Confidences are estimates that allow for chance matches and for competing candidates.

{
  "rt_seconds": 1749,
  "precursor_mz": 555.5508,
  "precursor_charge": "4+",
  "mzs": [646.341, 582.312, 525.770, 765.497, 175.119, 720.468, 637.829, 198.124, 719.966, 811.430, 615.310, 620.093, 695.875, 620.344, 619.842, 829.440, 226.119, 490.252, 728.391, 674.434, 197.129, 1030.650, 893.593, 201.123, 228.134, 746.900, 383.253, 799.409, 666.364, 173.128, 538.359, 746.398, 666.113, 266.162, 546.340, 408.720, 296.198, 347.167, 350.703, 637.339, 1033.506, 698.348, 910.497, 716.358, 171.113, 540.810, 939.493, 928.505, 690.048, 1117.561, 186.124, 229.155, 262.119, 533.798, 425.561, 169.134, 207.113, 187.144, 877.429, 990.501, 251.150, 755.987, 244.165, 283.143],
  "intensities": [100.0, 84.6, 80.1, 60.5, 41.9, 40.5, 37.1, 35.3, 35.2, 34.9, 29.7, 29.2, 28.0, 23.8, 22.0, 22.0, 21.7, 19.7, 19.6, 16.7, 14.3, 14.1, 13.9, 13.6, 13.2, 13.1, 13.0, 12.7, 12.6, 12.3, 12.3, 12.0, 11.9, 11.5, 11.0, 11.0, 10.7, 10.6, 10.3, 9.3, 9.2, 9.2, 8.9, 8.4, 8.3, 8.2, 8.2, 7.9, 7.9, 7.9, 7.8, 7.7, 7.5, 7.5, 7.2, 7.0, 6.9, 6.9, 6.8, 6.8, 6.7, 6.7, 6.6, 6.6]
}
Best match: LSNK[Carbamidomethyl]DITVQIAYARIEGDR, 45%; else [Carbamidomethyl]-LSNKDITVQIAYARIEGDR, 15%; else LSNKD[Carbamidomethyl]ITVQIAYARIEGDR, 5%; else something else, 35%
The site of the modification is ambiguous.
Precursor neutral mass: 2218.174 Da
Annotation (top candidate): 175.119 y1 +R, 347.167 y3 +GD, 408.720 y7 2+, 490.252 y8 2+ +Y, 525.770 y9 2+ +A, 582.312 y10 2+ +I, 646.341 y11 2+ +Q, 695.875 y12 2+ +V, 746.398 y13 2+ +T, 201.123 b2 +LS, 615.310 b5 +NK[Carbamidomethyl]D, 728.391 b6 +I, 829.440 b7 +T, 928.505 b8 +V, 799.409 y7-NH3, 1033.506 y9-NH3, 637.339 y11-H2O 2+, 637.829 y11-NH3 2+, 811.430 b7-H2O, 910.497 b8-H2O, 173.128 a2, 228.134 internal VQ, 746.900 y13 2+ iso1

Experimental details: organism=Drosophila melanogaster. Recorded for this sample: material: ovary; genotype: transgenic Zucchini-TurboID; treatment: bait: Zucchini-TurboID; extract: streptavidin-enriched biotinylated peptides. The peptides result from digestion with trypsin. Instrument: Orbitrap Eclipse, HCD.